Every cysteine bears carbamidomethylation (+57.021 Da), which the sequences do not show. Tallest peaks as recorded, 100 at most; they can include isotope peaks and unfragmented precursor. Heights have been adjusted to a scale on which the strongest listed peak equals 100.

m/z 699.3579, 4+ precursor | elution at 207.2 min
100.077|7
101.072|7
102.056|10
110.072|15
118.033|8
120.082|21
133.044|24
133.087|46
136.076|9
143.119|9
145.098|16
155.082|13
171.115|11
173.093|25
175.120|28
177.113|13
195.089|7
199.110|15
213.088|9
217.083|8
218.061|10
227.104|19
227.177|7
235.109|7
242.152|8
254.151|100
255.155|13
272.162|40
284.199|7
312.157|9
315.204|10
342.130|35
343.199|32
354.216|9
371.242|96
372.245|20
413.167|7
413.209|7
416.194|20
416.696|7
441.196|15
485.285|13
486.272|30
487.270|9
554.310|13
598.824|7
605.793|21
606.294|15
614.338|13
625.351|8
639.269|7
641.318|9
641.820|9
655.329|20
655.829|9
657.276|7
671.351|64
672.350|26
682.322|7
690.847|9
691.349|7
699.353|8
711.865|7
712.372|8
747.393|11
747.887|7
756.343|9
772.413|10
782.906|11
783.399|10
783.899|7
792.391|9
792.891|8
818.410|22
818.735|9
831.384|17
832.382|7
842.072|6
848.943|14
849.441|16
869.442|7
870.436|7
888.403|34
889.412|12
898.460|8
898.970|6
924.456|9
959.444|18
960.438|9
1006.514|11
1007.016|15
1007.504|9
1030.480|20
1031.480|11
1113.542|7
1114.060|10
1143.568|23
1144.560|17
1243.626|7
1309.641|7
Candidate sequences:
  ATVAPEDVSEVIFGHVLAAGCGQN(+0.98)PVR: weak
  ATVAPEDVSEVIFGHVLAAGCGQ(+0.98)NPVR: weak
Positional isomers that this scan does not fully resolve.
From protein: Acetyl-CoA acetyltransferase, cytosolic (ACAT2, Q9BWD1) | Taxon: Homo sapiens | Precursor neutral mass: 2793.402 Da
Peaks accounted for (best match): y1 at 175.120, y3 at 371.242, y4 at 486.272, y5 at 614.338, y6 at 671.351, y7 at 831.384, y7^2+ at 416.194, y8 at 888.403, y9 at 959.444, y10 at 1030.480, y11 at 1143.568, y15^2+ at 792.391, y16^2+ at 848.943, y17^2+ at 898.460, y19^2+ at 1006.514, y21^2+ at 1113.542, b2 at 173.093, b3 at 272.162, b4 at 343.199, y3-17 at 354.216, b2-18 at 155.082, b3-18 at 254.151, a2 at 145.098, a4 at 315.204, precursor^4+ at 699.353, internal VA-28 at 143.119, internal VA at 171.115, internal GH at 195.089, internal PE-28 at 199.110, internal N(+0.98)P at 213.088, internal SE at 217.083, internal GC at 218.061, internal PE at 227.104, internal VLA at 284.199, internal N(+0.98)PV at 312.157, internal PED at 342.130, internal APED at 413.167, internal PEDVSE at 657.276, immonium Q at 101.072, immonium E at 102.056, immonium H at 110.072, immonium F at 120.082, immonium C(cam) at 133.044, b3-18 iso1 at 255.155, y3 iso1 at 372.245, y7^2+ iso1 at 416.696, y4 iso1 at 487.270, y6 iso1 at 672.350, y15^2+ iso1 at 792.891, y7 iso1 at 832.382, y16^2+ iso1 at 849.441, y8 iso1 at 889.412, y17^2+ iso1 at 898.970, y19^2+ iso1 at 1007.016, y10 iso1 at 1031.480

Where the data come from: Source organism: Homo sapiens. The sample: method: Q Exactive, LC-MS/MS. Digestion protease: trypsin. Ions fragmented via HCD.